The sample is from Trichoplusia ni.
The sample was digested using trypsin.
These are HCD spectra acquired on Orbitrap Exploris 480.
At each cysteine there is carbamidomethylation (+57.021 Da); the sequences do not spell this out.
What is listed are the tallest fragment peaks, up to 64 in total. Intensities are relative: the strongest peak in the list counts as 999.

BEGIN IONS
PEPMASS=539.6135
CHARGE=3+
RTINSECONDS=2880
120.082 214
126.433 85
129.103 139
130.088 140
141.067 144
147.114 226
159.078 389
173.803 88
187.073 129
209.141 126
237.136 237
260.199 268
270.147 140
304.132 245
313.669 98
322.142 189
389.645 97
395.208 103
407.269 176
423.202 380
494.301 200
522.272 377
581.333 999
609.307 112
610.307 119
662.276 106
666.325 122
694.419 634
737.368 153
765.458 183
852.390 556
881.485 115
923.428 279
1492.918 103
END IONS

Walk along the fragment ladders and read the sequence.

The precursor at m/z 539.6135 with charge 3+ has a neutral mass of 1615.819 Da.

The y series goes from the C-terminus, and its starting value is water plus a proton (19.018):
y1 147.114: +128.096 = K
y2 260.199: +113.085 = L/I
y3 407.269: +147.070 = F
y4 494.301: +87.032 = S
y5 581.333: +87.032 = S
y6 694.419: +113.086 = L/I
y7 765.458: +71.039 = A
How far from the last y ion to MH+? 851.37 = residues left unassigned

b ladder as read from the N-terminus, with a proton (1.007) as the base:
b(n) 187.073: +186.066 = a gap consistent with W, or A + D, or E + G
b(n) 423.202: +236.129 = a gap consistent with H + V
b(n) 522.272: +99.070 = V
b(n) 609.307: +87.035 = S
b(n) 737.368: +128.061 = Q
b(n) 852.390: +115.022 = D
b(n) 923.428: +71.038 = A

From these steps alone: <gap 186.066><gap 236.129>VSQDALSSFLK. L = Leu or Ile.

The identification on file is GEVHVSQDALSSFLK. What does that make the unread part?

The gap of 186.066 is GE, calculated 186.064.
The gap of 236.129 is VH, calculated 236.127.
The whole peptide comes to 1615.821 Da, against 1615.819 measured.

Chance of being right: 0.99
Ions assigned:
ion	m/z
y5	581.333
y6	694.419
b8	852.390
a2	159.078
b4	423.202
b5	522.272
b9	923.428
y2	260.199
internal-SSF-H2O	304.132
internal-VH	237.136
y1	147.114
F immonium	120.082
y4	494.301
internal-SSF	322.142
y7	765.458
y3	407.269
b7	737.368
y1-NH3	130.088
y1-H2O	129.103
b2	187.073
internal-VH-CO	209.141
b6	609.307
a4	395.208